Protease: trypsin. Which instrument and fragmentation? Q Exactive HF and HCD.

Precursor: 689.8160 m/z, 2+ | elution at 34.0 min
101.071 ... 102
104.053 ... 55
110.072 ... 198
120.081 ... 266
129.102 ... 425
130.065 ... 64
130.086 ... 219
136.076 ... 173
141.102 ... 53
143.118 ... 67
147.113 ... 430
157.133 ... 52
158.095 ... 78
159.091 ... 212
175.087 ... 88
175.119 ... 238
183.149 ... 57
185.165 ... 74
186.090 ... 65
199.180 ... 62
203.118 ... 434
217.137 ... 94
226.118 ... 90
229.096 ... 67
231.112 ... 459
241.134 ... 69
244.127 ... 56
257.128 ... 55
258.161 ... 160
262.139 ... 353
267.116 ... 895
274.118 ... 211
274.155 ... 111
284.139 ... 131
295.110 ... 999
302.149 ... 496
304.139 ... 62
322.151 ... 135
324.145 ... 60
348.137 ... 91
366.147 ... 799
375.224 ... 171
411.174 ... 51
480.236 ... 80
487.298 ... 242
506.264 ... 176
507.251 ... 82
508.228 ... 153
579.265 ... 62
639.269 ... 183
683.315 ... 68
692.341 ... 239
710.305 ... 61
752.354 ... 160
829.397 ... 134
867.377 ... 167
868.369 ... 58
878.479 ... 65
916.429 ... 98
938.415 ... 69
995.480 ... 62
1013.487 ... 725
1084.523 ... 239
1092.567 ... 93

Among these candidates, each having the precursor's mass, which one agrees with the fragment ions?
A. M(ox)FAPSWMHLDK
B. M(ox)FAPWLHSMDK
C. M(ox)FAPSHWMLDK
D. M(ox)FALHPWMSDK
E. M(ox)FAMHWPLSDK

It is C, M(ox)FAPSHWMLDK. b and y ions with a match: 10 for A, 8 for B, 12 for C, 7 for D and 7 for E.

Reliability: 0.99
Assignments: 147.113 [y1], 262.139 [y2], 375.224 [y3], 506.264 [y4], 692.341 [y5], 829.397 [y6], 916.429 [y7], 1013.487 [y8], 507.251 [y8++], 1084.523 [y9], 295.110 [b2], 366.147 [b3], 129.102 [y1-H2O], 130.086 [y1-NH3], 244.127 [y2-H2O], 995.480 [y8-H2O], 231.112 [b2-CH4SO], 302.149 [b3-CH4SO], 348.137 [b3-H2O], 267.116 [a2], 304.139 [internal PSH-H2O], 322.151 [internal PSH], 324.145 [internal HW], 411.174 [internal SHW], 508.228 [internal PSHW], 639.269 [internal PSHWM], 752.354 [internal PSHWML], 104.053 [immonium M], 110.072 [immonium H], 120.081 [immonium F], 159.091 [immonium W]